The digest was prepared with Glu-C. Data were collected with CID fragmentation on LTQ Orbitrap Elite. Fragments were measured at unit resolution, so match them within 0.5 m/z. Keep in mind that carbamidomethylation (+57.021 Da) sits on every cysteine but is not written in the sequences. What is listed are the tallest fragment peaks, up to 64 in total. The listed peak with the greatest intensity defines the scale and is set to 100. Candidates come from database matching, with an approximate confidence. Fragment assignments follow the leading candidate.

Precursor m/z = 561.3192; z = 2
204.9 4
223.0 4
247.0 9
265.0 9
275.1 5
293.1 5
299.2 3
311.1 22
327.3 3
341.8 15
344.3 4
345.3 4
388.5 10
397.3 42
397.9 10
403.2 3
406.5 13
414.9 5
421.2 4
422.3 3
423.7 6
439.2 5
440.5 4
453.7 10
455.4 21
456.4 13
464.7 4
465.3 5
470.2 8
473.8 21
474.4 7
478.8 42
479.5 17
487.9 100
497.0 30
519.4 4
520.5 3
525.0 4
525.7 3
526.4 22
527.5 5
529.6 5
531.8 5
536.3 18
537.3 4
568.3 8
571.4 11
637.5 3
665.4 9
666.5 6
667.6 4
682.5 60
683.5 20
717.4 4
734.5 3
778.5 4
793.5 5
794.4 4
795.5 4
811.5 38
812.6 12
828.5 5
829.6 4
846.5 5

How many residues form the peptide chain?
Number of residues: 9.

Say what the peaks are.
- y(2)-H2O, 293.1
- a(3), 299.2
- y(2), 311.1
- b(3), 327.3
- b(6) 2+, 341.8
- b(7) 2+, 406.5
- b(4), 455.4
- b(8) 2+, 487.9
- a(5), 526.4
- b(5)-H2O, 536.3
- y(4), 568.3
- b(6)-NH3, 665.4
- b(6), 682.5
- b(6) 13C, 683.5
- b(7)-H2O, 793.5
- y(6), 795.5
- b(7), 811.5
- b(7) 13C, 812.6

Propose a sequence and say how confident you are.
RGLKVKEYE (99%)

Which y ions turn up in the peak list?
y2, y4 and y6.

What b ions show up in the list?
b3, b4, b6, b7 and b8.

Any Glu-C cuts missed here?
The count is 1, after E7.

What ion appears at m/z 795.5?
For m/z 795.5, the assignment is y(6): the last 6 residues (KVKEYE), charge 1+.